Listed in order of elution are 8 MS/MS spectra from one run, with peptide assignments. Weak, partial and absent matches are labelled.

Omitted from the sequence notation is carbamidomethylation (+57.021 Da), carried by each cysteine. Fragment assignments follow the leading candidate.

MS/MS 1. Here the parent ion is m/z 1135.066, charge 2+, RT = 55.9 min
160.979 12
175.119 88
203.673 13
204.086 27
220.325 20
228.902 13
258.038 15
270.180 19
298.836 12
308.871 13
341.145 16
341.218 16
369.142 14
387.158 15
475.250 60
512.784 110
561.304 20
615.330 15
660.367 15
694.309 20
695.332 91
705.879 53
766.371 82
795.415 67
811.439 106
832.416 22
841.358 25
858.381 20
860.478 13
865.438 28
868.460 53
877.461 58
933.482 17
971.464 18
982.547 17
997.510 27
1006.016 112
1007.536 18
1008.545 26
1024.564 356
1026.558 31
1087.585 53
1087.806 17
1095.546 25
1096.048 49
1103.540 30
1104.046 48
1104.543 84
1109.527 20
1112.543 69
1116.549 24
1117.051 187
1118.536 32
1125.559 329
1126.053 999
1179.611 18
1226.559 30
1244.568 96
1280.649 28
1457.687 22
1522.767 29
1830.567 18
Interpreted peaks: 175.119: y1, 369.142: b4-NH3, 561.304: y10-H2O++, 615.330: y5, 705.879: y13++, 811.439: y7, 841.358: b8-NH3, 858.381: b8, 868.460: y16-H2O++, 877.461: y16++, 933.482: y17-NH3++, 971.464: b9, 997.510: y19-NH3++, 1006.016: y19++, 1007.536: y9-NH3, 1008.545: y9-NH3 iso1, 1024.564: y9, 1125.559: precursor-H2O++, 1126.053: precursor-NH3++, 1226.559: b12-H2O, 1244.568: b12, 1280.649: y12-NH3, 1457.687: b14, 1522.767: y14-NH3
Putative peptide: QEGAETLELSADGRPVTTHTR at M+1 (90%)
Share of listed intensity explained: 64%
From protein: Vesicular glutamate transporter 1 (Slc17a7, Q3TXX4)
Order not fixed by the main ion series: Q1-E2, G3-E5, T6-E8, S10-D12, G13-R14, P15-V16, T17-T20

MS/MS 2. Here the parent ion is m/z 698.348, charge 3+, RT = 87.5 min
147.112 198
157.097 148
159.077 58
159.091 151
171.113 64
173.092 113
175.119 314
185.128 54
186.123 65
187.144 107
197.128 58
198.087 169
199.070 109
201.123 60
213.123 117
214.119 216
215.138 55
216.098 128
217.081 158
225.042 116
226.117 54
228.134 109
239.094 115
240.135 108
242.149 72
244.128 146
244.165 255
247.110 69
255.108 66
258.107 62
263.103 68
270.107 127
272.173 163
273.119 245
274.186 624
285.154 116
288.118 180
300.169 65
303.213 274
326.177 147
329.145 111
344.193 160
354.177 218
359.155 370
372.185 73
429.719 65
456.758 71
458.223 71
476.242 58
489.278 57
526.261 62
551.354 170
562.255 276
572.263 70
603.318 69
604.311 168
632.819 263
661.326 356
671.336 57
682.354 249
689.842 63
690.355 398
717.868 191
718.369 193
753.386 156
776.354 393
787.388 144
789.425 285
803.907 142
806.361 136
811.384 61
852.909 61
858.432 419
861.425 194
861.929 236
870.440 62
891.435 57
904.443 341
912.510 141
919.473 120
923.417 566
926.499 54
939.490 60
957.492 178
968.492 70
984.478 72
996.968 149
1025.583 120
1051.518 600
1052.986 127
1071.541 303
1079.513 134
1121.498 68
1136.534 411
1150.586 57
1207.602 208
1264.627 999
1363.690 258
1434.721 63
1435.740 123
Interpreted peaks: -
Putative peptide: unknown

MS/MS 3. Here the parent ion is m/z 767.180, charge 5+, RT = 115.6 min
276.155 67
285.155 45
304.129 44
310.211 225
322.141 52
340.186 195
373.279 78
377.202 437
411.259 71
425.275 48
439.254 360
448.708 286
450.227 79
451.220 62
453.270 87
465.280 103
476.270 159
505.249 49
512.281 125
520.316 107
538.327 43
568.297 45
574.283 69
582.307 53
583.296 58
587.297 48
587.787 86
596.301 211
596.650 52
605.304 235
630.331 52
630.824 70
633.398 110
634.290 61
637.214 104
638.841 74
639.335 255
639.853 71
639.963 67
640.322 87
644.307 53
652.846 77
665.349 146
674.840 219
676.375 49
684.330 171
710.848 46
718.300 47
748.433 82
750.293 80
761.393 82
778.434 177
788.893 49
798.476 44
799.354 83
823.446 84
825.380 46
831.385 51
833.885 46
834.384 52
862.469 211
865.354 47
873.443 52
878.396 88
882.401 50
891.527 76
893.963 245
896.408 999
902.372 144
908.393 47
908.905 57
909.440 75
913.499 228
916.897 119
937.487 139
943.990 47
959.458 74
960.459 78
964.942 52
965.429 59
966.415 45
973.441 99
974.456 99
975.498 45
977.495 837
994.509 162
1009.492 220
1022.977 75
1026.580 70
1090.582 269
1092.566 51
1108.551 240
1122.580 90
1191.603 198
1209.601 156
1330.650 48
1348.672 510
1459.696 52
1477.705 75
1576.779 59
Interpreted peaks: 587.787: y10++, 710.848: b12++, 825.380: b14++, 916.897: b16-NH3++, 974.456: y8
Putative peptide: YFLGQVHQNYIGNDAEKSPFFLSVTLSDQNNQR at M+2 (45%)

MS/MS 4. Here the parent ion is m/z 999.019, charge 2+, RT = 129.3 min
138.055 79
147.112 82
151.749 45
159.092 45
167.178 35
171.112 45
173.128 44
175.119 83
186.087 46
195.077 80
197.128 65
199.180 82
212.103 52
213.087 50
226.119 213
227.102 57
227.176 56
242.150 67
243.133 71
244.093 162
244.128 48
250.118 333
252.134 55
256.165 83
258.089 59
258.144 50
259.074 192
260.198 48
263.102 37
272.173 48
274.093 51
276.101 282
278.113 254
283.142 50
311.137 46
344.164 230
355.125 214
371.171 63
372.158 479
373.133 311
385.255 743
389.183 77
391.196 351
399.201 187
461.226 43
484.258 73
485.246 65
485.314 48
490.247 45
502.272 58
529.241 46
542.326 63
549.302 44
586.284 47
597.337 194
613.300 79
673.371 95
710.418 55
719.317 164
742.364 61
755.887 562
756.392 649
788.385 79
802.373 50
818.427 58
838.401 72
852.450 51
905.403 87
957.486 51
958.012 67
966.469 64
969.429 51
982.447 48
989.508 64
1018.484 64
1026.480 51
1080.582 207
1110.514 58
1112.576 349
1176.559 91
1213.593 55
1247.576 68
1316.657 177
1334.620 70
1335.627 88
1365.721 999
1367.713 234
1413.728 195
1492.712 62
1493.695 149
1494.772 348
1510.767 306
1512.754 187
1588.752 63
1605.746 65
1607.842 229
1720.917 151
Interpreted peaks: 175.119: y1, 212.103: b2-CH4SO, 258.089: b2-H2O, 259.074: b2-NH3, 276.101: b2, 371.171: b3-H2O, 372.158: b3-NH3, 385.255: y3, 389.183: b3, 484.258: b4-H2O, 485.246: b4-NH3, 502.272: b4, 597.337: y5, 613.300: b5-H2O, 710.418: y6, 852.450: y15-NH3++, 989.508: precursor-H2O++, 1080.582: y9, 1365.721: y12, 1494.772: y13, 1607.842: y14, 1720.917: y15
Putative peptide: QM(ox)IIEPTSPCLLPDPLR at M+1 (99%)
Share of listed intensity explained: 35%
From protein: Mitochondrial import inner membrane translocase subunit TIM50 (Timm50, Q9D880)
Order not fixed by the main ion series: Q1-M2, P6-S8, P9-L11, P13-D14, P15-L16

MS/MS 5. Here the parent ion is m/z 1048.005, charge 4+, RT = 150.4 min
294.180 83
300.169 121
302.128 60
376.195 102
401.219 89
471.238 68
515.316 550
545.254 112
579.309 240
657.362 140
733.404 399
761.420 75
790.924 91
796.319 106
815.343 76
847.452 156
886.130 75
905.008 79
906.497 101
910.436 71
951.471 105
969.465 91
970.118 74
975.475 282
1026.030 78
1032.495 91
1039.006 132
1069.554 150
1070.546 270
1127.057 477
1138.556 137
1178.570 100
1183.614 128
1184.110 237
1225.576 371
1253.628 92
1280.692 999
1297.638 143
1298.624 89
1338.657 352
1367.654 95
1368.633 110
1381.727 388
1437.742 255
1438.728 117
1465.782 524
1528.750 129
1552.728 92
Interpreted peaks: 300.169: b2, 401.219: b3, 515.316: y5, 733.404: y13++, 790.924: y14++, 847.452: y15++, 1026.030: y18++, 1069.554: y19++, 1127.057: y20++, 1183.614: y21++, 1184.110: y21++ iso1, 1297.638: y23++, 1338.657: y24-NH3++, 1381.727: y25-H2O++, 1465.782: y13
Putative peptide: LWTLSANDM(ox)EDDSVDLIDSDELLDPEDLKRPDPASLK at M+2 (85%)
Share of listed intensity explained: 44%
From protein: Anamorsin (Ciapin1, Q8WTY4)
Order not fixed by the main ion series: L1-W2, L4-V14, D15-L16, D20-L22, P25-D32, P33-K37

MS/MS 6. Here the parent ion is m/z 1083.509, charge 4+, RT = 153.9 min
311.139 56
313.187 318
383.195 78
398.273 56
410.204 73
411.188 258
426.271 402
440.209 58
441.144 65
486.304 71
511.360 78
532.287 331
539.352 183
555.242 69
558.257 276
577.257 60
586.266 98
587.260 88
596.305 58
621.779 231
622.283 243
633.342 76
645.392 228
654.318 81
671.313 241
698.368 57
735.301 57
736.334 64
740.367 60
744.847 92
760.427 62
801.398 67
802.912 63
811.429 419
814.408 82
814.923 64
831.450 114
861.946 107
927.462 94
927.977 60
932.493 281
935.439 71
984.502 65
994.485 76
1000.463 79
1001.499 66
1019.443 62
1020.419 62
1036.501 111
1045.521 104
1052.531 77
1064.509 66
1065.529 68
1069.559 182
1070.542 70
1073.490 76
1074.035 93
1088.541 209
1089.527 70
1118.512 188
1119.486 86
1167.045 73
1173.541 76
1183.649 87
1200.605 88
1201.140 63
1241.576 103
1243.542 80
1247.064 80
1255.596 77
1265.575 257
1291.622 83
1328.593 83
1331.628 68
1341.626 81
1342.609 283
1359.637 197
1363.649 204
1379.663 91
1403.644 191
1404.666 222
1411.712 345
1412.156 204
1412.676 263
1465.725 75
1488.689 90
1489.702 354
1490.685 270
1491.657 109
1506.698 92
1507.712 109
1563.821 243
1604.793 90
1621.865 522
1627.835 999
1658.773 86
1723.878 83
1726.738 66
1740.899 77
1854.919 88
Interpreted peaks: 313.187: b3, 410.204: b4-H2O, 411.188: b4-NH3, 440.209: internal PIND, 558.257: b5-NH3, 586.266: b11-H2O++, 621.779: b12-H2O++, 622.283: b12-NH3++, 645.392: y6, 671.313: b13-H2O++, 740.367: y20+++, 744.847: b14-H2O++, 760.427: y7, 802.912: y15-NH3++, 811.429: y15++, 831.450: y8, 861.946: y16++, 927.462: y17++, 932.493: y9, 984.502: y18-NH3++, 1036.501: y19++, 1052.531: y10-NH3, 1069.559: y10, 1167.045: y21++, 1243.542: b12-NH3, 1331.628: a13, 1341.626: b13-H2O, 1342.609: b13-NH3, 1359.637: b13, 1411.712: y13, 1488.689: b14-H2O, 1489.702: b14-NH3, 1506.698: b14, 1507.712: b14 iso1, 1621.865: y15
Putative peptide: QIADFMASTSHAVFPASSM(ox)NFSMMTPINDLHTADSLNLAK at M+3 (75%); else QIADFMASTSHAVFPASSMNFSM(ox)MTPINDLHTADSLNLAK at M+3 (10%)
The doubt is over which residue is modified.
From protein: Beta-adducin (Add2, Q9QYB8)

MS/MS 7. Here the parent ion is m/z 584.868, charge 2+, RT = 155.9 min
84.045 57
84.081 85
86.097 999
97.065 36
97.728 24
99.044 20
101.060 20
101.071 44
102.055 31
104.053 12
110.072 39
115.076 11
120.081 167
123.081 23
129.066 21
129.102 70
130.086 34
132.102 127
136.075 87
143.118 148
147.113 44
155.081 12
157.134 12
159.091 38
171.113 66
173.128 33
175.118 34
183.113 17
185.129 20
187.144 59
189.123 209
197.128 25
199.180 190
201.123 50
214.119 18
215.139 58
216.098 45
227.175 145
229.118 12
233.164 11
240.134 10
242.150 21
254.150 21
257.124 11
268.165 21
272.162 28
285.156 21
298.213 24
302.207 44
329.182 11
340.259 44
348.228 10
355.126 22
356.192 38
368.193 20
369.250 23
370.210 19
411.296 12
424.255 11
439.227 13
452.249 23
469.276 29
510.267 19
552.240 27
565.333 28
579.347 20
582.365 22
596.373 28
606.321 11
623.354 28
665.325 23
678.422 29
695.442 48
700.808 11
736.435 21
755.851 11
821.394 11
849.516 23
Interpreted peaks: 86.097: immonium L/I, 132.102: y1, 157.134: internal LA-CO, 171.113: y2-H2O, 185.129: internal LA, 187.144: internal TL-CO, 189.123: y2, 197.128: internal TL-H2O, 199.180: a2, 214.119: internal NV, 215.139: internal TL, 227.175: b2, 254.150: internal VAT-H2O, 257.124: internal AAN, 272.162: internal VAT, 285.156: internal ANV, 298.213: internal LLA, 302.207: y3, 340.259: b3, 356.192: internal AANV, 369.250: internal LLAA, 370.210: internal LAAN, 411.296: b4, 579.347: b6-NH3, 596.373: b6, 678.422: b7-NH3, 695.442: b7, 849.516: b9-H2O
Putative peptide: LLLAANVATLGL (99%)
Share of listed intensity explained: 59%
From protein: Neurochondrin (Ncdn, Q9Z0E0)
Specificity: one end was not made by the enzyme
Order not fixed by the main ion series: A5-N6, A8-T9

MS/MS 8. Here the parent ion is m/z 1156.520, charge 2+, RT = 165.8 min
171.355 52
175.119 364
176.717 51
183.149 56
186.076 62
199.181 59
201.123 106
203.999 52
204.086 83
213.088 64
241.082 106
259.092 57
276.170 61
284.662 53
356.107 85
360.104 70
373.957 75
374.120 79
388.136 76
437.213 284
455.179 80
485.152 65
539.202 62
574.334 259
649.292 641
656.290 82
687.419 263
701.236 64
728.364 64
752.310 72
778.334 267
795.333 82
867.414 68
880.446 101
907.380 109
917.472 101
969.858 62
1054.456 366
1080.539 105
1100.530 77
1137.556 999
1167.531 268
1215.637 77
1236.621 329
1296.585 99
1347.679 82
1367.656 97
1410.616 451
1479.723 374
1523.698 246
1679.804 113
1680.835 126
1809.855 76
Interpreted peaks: 175.119: y1, 360.104: b3, 437.213: y3, 455.179: b4-H2O, 649.292: y5, 778.334: y6, 907.380: y7, 1054.456: y8, 1167.531: y9, 1296.585: y10, 1410.616: y11, 1523.698: y12
Putative peptide: EDDLDSLINEIFEEPDFDR at M+1 (99%)
Share of listed intensity explained: 39%
From protein: Cilia- and flagella-associated protein 418 (Cfap418, Q3UJP5)
Order not fixed by the main ion series: E1-D3, L4-L7, P15-D16, F17-D18

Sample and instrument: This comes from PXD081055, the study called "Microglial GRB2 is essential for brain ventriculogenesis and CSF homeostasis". Organism of origin: Mus musculus. Sample details: material: whole brain; genotype: wild type (Grb2 fl/fl control). The enzyme used for digestion was trypsin. The spectra come from Q Exactive Plus, and fragmentation was by HCD.